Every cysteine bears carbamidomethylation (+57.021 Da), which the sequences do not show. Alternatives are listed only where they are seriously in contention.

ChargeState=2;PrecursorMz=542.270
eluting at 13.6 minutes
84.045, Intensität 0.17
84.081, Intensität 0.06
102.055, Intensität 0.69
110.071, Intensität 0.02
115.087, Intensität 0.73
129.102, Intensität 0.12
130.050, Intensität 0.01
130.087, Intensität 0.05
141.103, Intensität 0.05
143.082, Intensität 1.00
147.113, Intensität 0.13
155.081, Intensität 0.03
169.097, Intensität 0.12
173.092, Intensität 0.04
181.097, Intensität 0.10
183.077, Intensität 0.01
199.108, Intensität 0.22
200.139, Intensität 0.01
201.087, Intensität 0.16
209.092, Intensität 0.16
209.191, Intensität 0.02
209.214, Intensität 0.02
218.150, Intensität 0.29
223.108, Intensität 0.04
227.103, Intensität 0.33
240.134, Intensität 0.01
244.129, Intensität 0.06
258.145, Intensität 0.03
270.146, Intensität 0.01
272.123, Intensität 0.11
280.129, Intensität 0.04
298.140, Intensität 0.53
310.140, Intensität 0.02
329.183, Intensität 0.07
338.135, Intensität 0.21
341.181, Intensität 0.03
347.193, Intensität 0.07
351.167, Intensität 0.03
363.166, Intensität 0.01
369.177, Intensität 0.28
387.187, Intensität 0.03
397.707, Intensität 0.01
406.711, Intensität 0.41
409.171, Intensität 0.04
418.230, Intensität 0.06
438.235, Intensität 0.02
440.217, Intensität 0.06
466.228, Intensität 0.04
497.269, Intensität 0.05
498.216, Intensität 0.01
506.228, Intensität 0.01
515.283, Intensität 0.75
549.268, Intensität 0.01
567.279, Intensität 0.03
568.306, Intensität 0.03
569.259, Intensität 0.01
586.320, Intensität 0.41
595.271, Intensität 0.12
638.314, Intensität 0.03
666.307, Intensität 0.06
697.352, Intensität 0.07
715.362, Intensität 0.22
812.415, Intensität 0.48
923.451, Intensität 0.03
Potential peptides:
  AAEPEAPAEAK [99%]
PTMs: none
Calculated mass: 1082.5244 Da
Cleavages seen: 9 of 10
Protein's organism: Felis catus
Precursor neutral mass: 1082.525 Da
Order taken from the database: none
Ions assigned: 143.082 [b2]; 515.283 [y5]; 115.087 [a2]; 102.055 [immonium E]; 298.140 [internal AEP]; 812.415 [y8]; 406.711 [y8++]; 586.320 [y6]; 227.103 [internal EP]; 218.150 [y2]; 369.177 [b4]; 199.108 [internal EP-CO]; 715.362 [y7]; 84.045 [immonium E-H2O]; 201.087 [internal AE]; 209.092 [internal EP-H2O]; 147.113 [y1]; 169.097 [internal AP]; 129.102 [y1-H2O]; 595.271 [internal PEAPAE]; 272.123 [b3]; 329.183 [y3-H2O]; 347.193 [y3]; 697.352 [y7-H2O]; 84.081 [immonium K-NH3]; 418.230 [y4]; 666.307 [b7]; 244.129 [a3]; 130.087 [y1-NH3]; 497.269 [y5-H2O]; 141.103 [internal AP-CO]; 173.092 [internal AE-CO]; 466.228 [internal PEAPA]; 280.129 [internal AEP-H2O]; 351.167 [b4-H2O]; 568.306 [y6-H2O]; 341.181 [a4]; 923.451 [y9-H2O]; 258.145 [y5++]; 638.314 [a7]; 397.707 [y8-H2O++]; 200.139 [y2-H2O]; 240.134 [internal APA]; 498.216 [b5]; 569.259 [b6]; 183.077 [internal AE-H2O]

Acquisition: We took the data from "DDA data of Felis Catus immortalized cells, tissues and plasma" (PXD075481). The material is from Felis catus. Sample details: material: brain tissue; health: healthy. Digest: trypsin. Spectra were acquired by HCD fragmentation; the instrument was Q Exactive HF.